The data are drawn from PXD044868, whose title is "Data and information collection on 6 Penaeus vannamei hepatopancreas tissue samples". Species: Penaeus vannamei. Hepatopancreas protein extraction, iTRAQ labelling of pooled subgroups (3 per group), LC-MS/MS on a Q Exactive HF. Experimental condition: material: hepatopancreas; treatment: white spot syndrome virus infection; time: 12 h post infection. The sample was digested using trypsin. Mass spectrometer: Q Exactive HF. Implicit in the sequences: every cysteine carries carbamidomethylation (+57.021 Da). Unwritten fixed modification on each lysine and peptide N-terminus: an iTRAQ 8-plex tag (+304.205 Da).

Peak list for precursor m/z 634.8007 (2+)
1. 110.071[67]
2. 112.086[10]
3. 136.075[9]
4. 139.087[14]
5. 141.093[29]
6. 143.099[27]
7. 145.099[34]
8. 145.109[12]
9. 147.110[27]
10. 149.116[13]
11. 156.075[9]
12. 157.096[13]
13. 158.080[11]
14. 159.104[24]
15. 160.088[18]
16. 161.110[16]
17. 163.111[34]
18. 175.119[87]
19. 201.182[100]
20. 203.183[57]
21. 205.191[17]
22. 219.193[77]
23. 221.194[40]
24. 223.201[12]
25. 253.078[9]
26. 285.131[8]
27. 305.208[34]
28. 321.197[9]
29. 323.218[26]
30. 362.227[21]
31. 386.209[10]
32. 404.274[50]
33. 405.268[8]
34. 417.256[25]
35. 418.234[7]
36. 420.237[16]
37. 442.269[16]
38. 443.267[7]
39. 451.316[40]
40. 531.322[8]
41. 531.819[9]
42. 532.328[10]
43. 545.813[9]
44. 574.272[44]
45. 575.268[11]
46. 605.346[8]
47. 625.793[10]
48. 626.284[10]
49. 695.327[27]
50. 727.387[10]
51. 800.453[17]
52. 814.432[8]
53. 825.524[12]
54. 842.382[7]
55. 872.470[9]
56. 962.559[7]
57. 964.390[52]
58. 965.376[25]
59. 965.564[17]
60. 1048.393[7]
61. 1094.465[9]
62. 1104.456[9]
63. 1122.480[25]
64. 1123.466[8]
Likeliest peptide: unknown
Precursor neutral mass: 1267.587 Da